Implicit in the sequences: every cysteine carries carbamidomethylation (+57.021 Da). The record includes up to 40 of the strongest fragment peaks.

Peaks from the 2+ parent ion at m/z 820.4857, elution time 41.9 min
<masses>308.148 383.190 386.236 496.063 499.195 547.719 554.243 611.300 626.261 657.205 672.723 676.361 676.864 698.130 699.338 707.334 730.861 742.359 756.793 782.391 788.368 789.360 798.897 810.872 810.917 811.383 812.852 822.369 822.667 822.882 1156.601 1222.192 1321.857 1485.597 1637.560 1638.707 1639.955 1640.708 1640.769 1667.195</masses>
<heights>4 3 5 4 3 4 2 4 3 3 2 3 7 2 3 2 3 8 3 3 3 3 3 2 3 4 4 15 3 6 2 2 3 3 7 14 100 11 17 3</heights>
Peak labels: 386.236: b3 +KKE, 1639.955: parent
Suggested sequence: KKELEEIVQPIVSK
Probability: 60%
Neutral mass: 1638.957 Da

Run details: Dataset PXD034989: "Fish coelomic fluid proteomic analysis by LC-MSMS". Proteolysis was carried out with trypsin. Acquisition was done on timsTOF Pro.